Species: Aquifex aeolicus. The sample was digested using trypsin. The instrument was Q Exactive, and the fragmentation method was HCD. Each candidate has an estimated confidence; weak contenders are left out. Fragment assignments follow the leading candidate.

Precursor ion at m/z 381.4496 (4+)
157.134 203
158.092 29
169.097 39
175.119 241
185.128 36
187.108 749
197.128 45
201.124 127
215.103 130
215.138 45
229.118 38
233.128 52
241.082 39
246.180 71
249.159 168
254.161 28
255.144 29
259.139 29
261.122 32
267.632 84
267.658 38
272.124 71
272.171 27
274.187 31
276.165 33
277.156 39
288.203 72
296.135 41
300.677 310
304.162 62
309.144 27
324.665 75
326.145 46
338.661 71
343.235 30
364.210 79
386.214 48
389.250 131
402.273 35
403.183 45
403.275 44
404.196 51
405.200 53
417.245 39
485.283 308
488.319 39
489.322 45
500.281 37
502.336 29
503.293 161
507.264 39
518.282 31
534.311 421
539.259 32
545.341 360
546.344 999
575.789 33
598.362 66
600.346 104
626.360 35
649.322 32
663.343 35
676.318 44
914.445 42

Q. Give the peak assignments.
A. y1 +R = 175.119 | y2 +V = 274.187 | y4 +PY = 534.311 | y4(2+) = 267.658 | y5 +E = 663.343 | y7 +NH = 914.445 | y8(2+) +V = 507.264 | y9(2+) +H = 575.789 | b2 +AI = 185.128 | y1-NH3 = 158.092 | y4-NH3(2+) = 259.139 | a2 = 157.134

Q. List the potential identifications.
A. AISTHVNHEPYVR [99%]

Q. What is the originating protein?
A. citrate synthase (unknown stereospecificity) (gltA, O66541), residues 9 to 21.

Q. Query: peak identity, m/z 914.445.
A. At m/z 914.445: y7, corresponding to the last 7 residues (NHEPYVR), charge 1+.